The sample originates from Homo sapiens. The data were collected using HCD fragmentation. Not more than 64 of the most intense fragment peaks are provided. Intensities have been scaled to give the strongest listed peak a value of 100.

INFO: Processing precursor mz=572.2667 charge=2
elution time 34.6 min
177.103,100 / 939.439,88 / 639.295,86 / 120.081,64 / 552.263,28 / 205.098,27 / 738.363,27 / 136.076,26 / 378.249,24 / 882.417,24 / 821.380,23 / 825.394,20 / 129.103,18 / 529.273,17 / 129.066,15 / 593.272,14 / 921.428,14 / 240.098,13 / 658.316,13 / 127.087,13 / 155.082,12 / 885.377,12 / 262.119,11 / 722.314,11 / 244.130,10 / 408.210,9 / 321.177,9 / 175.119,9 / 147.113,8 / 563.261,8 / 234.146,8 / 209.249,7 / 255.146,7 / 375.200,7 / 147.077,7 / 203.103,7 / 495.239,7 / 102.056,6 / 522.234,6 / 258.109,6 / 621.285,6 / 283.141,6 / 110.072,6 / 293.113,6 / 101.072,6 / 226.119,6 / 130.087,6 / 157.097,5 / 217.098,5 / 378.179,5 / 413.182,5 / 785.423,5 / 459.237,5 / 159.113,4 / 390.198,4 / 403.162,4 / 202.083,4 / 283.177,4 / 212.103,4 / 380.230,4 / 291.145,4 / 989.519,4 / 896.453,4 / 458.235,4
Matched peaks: 120.081 Imm-F; 129.103 y1-H2O; 130.087 y1-NH3; 147.113 y1; 177.103 a2; 202.083 int GGS; 205.098 b2; 226.119 int GSV-H2O; 234.146 y2; 244.130 int GSV; 262.119 b3; 321.177 y3; 390.198 y4-H2O; 408.210 y4; 495.239 y5; 552.263 y6; 563.261 precursor-H2O^2; 621.285 y7-H2O; 639.295 y7; 738.363 y8; 825.394 y9; 882.417 y10; 921.428 y11-H2O; 939.439 y11
Interpretation: GFGGSVSGSSSSK
ID confidence: secure, 99%
Modified residues: none
Molecular formula: C46H74N14O20
Explained intensity: 63%
Source protein: Keratin, type II cytoskeletal 4 (KRT4, P19013)
Location: 497-509
Species: Homo sapiens
Stretches of unproven order: G1-F2